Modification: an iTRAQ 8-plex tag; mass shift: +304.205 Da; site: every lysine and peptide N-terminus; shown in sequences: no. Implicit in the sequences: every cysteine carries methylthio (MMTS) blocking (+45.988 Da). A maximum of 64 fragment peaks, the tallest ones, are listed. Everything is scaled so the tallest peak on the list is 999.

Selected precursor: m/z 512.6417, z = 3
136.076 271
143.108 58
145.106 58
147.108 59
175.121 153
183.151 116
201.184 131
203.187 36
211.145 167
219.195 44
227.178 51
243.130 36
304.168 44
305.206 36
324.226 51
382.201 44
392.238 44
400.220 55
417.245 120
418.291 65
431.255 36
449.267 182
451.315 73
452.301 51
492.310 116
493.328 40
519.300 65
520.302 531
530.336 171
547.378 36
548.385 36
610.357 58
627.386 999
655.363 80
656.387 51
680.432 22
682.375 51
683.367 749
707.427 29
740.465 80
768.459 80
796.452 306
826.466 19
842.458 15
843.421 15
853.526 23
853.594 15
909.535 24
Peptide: SGAYLIPLLER
Confidence in the match: almost certain, 99%
Lower-ranked matches: -
Error: +0.4 ppm; Bond coverage: 9 of 10; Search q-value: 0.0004; Residues whose order the peaks leave open: L9-E10
Peak annotations: 175.12 (y1), 417.25 (y3), 530.34 (y4), 627.39 (y5), 740.47 (y6), 392.24 (b1), 449.27 (b2), 520.30 (b3), 683.37 (b4), 796.45 (b5), 909.54 (b6), 400.22 (y3-NH3), 610.36 (y5-NH3), 431.26 (b2-H2O), 492.31 (a3), 768.46 (prec++), 183.15 (internal IP-CO), 211.15 (internal IP), 324.23 (internal LIP), 136.08 (immonium Y)

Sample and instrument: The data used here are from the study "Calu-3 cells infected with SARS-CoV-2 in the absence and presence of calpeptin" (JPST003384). This one is from Homo sapiens. The sample: strain: Calu-3; material: cells. enzyme=trypsin. Instrument: TripleTOF 5600.